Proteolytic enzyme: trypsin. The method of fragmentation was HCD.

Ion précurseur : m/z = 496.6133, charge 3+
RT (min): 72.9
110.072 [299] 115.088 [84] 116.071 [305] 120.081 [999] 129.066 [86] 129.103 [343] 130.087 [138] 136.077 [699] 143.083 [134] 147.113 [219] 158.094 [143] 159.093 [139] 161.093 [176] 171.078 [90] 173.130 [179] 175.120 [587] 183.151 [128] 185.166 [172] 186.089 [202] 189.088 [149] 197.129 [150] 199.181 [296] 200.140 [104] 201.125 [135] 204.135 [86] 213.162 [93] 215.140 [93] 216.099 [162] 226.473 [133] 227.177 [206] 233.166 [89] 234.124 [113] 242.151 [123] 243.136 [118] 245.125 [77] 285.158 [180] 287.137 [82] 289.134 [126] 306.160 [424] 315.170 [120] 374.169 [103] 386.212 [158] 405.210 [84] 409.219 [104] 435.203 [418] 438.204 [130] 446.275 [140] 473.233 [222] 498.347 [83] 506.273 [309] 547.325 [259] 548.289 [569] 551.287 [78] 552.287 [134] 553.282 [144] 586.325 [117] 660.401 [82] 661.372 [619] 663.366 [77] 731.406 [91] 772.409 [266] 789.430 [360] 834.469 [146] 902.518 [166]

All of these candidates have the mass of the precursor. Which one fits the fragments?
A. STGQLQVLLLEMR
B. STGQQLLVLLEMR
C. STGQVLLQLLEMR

C

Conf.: 0.99
Fragment annotation:
y1-NH3 158.09
a2 161.09
b2-H2O 171.08
y1 175.12
b2 189.09
internal GQV 285.16
internal TGQ 287.14
y2-NH3 289.13
y2 306.16
b4 374.17
y6-H2O(2+) 386.21
y3 435.20
b5 473.23
y4 548.29
b6 586.33
y5 661.37
y6-NH3 772.41
y6 789.43
y7 902.52